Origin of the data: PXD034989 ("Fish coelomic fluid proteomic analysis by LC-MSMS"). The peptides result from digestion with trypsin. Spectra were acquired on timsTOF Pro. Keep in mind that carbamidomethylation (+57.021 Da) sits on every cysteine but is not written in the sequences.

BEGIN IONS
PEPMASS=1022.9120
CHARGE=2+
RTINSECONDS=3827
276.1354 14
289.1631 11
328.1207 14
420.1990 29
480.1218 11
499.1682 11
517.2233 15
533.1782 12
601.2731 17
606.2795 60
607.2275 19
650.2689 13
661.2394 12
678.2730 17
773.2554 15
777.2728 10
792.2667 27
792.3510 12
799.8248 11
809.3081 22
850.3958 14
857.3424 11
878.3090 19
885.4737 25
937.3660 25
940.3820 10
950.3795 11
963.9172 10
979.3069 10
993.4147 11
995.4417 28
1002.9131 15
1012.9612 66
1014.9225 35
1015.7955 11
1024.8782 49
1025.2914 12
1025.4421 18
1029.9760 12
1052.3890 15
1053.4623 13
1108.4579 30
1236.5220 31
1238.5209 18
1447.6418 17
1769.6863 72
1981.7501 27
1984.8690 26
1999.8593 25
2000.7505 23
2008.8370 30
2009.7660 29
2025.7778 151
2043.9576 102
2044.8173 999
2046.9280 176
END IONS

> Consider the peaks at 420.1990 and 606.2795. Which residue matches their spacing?
The residue matching the gap of 186.0805 is tryptophan (W), residue mass 186.0793.

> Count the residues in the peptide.
Number of residues: 17.

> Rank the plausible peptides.
FQGNCAMQDGSGWWMNR - 99%

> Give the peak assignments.
precursor at 2044.8173, y15 at 1769.6863, y4 at 606.2795, y10 at 1236.5220, y9 at 1108.4579, y3 at 420.1990, b7-NH3 at 792.2667, b8 at 937.3660, b7 at 809.3081, b5 at 607.2275, b6 at 678.2730, b9 at 1052.3890, b2 at 276.1354, a6 at 650.2689, b6-NH3 at 661.2394, y5 at 792.3510, y2 at 289.1631, y13^2 at 799.8248, y16-H2O^2 at 940.3820

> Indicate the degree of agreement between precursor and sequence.
Computed m/z 1022.9142, giving -2.1 ppm error.

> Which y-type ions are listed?
y2, y3, y4, y5, y9, y10, y13 and y15.

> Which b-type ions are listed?
b2, b5, b6, b7, b8 and b9.

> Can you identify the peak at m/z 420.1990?
What appears at m/z 420.1990 is y3, namely the last 3 residues (MNR), charge 1+.